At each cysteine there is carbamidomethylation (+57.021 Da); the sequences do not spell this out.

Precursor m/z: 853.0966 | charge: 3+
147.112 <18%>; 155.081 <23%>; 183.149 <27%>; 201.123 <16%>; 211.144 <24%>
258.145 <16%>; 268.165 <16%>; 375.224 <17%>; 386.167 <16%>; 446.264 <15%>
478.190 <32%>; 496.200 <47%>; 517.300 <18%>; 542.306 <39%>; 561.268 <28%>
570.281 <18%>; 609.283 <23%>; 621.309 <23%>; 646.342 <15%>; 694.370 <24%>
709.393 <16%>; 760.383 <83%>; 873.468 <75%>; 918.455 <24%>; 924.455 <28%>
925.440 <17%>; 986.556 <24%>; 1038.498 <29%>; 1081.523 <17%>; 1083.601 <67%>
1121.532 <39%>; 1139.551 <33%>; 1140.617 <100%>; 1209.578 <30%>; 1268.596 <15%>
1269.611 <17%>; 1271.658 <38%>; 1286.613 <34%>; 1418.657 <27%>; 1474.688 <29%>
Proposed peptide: LSIGHWTENTFMGPLINEAAVEK (0.99)
Monoisotopic mass: 2556.2683 Da | Precursor error: -0.1 ppm | Backbone bonds with an ion: 16 of 22 | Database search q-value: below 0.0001 | Residues whose order the peaks leave open: L1-S2, I3-W6, T7-E8, V21-E22
Fragment assignments:
147.112 <18%> "y1"; 155.081 <23%> "internal-GP"; 183.149 <27%> "internal-PL-CO"; 201.123 <16%> "b2"; 211.144 <24%> "internal-PL"
258.145 <16%> "y2-H2O"; 268.165 <16%> "internal-GPL"; 375.224 <17%> "y3"; 386.167 <16%> "internal-NEAA"; 446.264 <15%> "y4"
478.190 <32%> "unknown"; 496.200 <47%> "unknown"; 517.300 <18%> "y5"; 542.306 <39%> "y10(2+)"; 561.268 <28%> "b10-H2O(2+)"
570.281 <18%> "b10(2+)"; 609.283 <23%> "unknown"; 621.309 <23%> "unknown"; 646.342 <15%> "y6"; 694.370 <24%> "b6"
709.393 <16%> "unknown"; 760.383 <83%> "y7"; 873.468 <75%> "y8"; 918.455 <24%> "unknown"; 924.455 <28%> "b8"
925.440 <17%> "unknown"; 986.556 <24%> "y9"; 1038.498 <29%> "b9"; 1081.523 <17%> "unknown"; 1083.601 <67%> "y10"
1121.532 <39%> "b10-H2O"; 1139.551 <33%> "b10"; 1140.617 <100%> "y11"; 1209.578 <30%> "unknown"; 1268.596 <15%> "b11-H2O"
1269.611 <17%> "b11-NH3"; 1271.658 <38%> "y12"; 1286.613 <34%> "b11"; 1418.657 <27%> "unknown"; 1474.688 <29%> "b13"

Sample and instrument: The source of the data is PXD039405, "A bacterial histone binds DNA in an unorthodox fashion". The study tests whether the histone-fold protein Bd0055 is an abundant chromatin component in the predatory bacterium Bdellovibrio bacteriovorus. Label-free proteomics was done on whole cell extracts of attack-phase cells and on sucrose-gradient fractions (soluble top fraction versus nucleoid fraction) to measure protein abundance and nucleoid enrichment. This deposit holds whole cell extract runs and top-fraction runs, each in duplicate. Conditions of this sample: organism: Bdellovibrio bacteriovorus; material: cells; extract: whole cell extract; method: Q Exactive, HCD, 120 min gradient. The digest was prepared with trypsin. Precursors were fragmented using HCD.